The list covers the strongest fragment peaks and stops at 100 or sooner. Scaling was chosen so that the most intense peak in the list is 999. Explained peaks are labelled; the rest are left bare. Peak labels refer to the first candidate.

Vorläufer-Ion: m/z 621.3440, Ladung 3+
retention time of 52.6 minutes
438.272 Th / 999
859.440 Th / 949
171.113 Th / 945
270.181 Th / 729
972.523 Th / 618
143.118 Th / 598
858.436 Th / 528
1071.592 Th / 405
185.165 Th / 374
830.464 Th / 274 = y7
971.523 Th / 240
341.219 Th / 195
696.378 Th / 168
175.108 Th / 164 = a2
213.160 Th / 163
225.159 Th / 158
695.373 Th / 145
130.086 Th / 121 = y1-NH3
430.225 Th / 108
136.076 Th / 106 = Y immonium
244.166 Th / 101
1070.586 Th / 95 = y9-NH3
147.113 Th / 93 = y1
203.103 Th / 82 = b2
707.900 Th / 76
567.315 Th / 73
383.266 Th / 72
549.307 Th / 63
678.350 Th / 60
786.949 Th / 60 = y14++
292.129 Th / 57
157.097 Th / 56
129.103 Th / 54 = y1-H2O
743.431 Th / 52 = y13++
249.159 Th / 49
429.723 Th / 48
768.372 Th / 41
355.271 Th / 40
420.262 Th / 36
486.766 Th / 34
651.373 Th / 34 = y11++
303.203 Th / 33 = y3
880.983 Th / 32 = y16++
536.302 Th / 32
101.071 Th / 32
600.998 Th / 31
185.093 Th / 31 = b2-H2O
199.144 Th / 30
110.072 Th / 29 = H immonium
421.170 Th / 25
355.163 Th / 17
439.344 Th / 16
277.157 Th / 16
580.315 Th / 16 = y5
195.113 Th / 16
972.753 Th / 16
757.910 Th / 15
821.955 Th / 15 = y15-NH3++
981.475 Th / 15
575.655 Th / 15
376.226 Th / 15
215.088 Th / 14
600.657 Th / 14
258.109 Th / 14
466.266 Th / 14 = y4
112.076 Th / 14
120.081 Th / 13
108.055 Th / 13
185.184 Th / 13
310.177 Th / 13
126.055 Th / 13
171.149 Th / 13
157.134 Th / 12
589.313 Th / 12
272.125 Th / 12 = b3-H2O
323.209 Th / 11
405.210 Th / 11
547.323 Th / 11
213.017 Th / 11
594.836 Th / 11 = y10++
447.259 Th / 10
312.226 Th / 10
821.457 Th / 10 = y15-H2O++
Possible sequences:
* TTSSALLTRTHINYGVK - 0.90
Modified residues: none
Molecular formula: C81H136N24O26
Share of listed intensity explained: 13%
Bonds covered: 11 of 16
Source protein: Trifunctional enzyme subunit alpha, mitochondrial (Hadha, Q8BMS1)
Position in protein: 30-46
Observed mass: 1861.010 Da
Termini: one end was not made by the enzyme
Residues whose order the peaks leave open: A5-L6, T8-T10, H11-I12, G15-V16

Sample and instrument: Taxonomy: Mus musculus. Experimental condition: strain: C57BL/10J; extract: SDS lysate, MED FASP LysC and trypsin digest. The peptides come from proteins digested with trypsin. Note that the data were acquired on Q Exactive HF with HCD fragmentation.